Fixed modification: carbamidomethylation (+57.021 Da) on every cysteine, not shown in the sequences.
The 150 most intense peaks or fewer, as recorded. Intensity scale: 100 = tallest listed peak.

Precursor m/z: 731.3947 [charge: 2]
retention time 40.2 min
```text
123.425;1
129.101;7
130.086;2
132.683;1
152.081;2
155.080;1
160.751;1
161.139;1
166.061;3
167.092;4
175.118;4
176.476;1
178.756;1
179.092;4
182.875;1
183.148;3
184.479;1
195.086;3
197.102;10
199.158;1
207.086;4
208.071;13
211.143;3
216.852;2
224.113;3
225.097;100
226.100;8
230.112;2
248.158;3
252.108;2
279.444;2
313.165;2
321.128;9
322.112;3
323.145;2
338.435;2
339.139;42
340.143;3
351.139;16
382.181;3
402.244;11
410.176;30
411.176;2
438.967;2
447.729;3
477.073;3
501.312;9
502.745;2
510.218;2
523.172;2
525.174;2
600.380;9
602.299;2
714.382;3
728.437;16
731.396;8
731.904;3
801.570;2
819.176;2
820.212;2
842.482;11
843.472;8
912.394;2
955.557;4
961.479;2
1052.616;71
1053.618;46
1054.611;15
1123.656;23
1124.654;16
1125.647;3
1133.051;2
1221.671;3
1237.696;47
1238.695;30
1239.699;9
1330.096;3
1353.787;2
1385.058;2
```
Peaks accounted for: y1 = 175.118 | y3 = 402.244 | y4 = 501.312 | y5 = 600.380 | y6 = 728.437 | y7 = 842.482 | y8 = 955.557 | y9 = 1052.616 | y10 = 1123.656 | y11 = 1237.696 | b2 = 225.097 | b3 = 339.139 | b4 = 410.176 | b9 = 961.479 | b2-H2O = 207.086 | b3-H2O = 321.128 | b3-NH3 = 322.112 | b6-H2O = 602.299 | a2 = 197.102 | a4 = 382.181 | parent 2+ = 731.396 | PL-CO internal = 183.148 | PL internal = 211.143 | HN-CO internal = 224.113 | HN internal = 252.108 | HNA internal = 323.145 | b2 13C = 226.100 | b3 13C = 340.143 | b4 13C = 411.176 | parent 2+ 13C = 731.904 | y9 13C = 1053.618 | y10 13C = 1124.654 | y11 13C = 1238.695 | y11 13C2 = 1239.699
Sequences that fit:
- SHNAPLNQVVNLR 90%
Modified residues: none; Mass error: -6.8 ppm; Intensity explained: 79%; Bonds covered: 10 of 12; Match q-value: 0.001; Organism: Saccharomyces cerevisiae; Measured neutral mass: 1460.775 Da; Peptide ends: one end was not made by the enzyme; Order not shown by the fragments: S1-H2, N11-L12

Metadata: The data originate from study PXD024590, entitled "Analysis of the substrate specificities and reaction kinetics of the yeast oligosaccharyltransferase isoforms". Organism(s): Saccharomyces cerevisiae. Protease used: trypsin. Precursors were fragmented using HCD; instrument: Q Exactive.